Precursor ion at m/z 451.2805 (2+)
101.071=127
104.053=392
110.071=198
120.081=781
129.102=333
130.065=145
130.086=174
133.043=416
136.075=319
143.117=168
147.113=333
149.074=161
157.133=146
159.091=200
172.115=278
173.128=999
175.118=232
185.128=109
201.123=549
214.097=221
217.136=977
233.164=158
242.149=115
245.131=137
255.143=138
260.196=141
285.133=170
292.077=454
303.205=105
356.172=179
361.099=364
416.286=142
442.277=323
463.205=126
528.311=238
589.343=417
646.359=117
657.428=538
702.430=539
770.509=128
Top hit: MILQLGVK (confidence 0.99)
Bond coverage: 5 of 7; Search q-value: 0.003; Observed mass: 900.546 Da; Order taken from the database: L3-Q4, G6-V7
Peaks accounted for: 101.071 is immonium Q; 104.053 is immonium M; 129.102 is y1-H2O+; 130.086 is y1-NH3+; 147.113 is y1+; 217.136 is a2+; 245.131 is b2+; 303.205 is y3+; 416.286 is y4+; 442.277 is precursor-H2O++; 657.428 is y6+; 770.509 is y7+

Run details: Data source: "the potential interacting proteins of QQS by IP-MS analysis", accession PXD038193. The sample was obtained from Arabidopsis thaliana. Sample details: material: anthers; time: flower stage 12-15; genotype: QQS overexpression (35S:QQS-GFP); extract: anti-GFP immunoprecipitation. Proteins were subjected to digestion with trypsin. MS/MS on LTQ, fragmentation by HCD.